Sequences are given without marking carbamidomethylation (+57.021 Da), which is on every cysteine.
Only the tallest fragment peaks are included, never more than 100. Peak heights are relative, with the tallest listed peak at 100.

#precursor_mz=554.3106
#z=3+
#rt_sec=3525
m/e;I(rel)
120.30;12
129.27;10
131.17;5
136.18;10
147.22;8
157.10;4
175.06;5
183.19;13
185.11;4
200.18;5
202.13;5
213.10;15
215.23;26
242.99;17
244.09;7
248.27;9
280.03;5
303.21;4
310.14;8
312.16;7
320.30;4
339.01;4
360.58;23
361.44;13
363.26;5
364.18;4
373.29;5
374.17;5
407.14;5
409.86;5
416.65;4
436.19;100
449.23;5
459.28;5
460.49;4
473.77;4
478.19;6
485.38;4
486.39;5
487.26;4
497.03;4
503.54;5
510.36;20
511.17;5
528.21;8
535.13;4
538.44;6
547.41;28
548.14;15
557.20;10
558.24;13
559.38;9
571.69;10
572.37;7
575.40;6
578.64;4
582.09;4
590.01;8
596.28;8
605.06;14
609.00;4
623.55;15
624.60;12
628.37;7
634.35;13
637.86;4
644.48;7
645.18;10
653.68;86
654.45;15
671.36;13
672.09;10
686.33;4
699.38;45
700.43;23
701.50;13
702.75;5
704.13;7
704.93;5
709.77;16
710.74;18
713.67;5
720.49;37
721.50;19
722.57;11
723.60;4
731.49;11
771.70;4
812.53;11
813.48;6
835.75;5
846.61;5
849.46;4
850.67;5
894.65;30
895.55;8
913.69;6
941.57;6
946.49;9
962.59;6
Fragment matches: 147.22 -> y1, 248.27 -> y2, 731.49 -> y7, 894.65 -> y8, 547.41 -> y10(2+), 605.06 -> y11(2+), 653.68 -> y12(2+), 436.19 -> y12(3+), 129.27 -> y1-18, 215.23 -> a2, 136.18 -> Imm-Y, 895.55 -> y8 iso1
Possible peptides:
1. EIIPDAKYGDVVLTK | 99%
PTMs: none | Matched intensity: 31% | Protein match: Small ribosomal subunit protein uS7 (rpsG, A9W4P7) | Precursor neutral mass: 1659.910 Da

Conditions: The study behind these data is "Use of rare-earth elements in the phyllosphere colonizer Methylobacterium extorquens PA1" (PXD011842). Taxon: Methylorubrum extorquens PA1. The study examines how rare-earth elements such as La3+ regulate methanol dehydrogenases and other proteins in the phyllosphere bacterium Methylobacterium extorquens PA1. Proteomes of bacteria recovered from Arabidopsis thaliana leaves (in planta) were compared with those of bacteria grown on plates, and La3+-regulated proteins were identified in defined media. Recorded for this sample: strain: PA1; material: bacterial cells. Proteins were digested with trypsin. Acquired on Orbitrap Fusion with HCD. Low-resolution MS/MS; allow 0.5 m/z on fragment masses.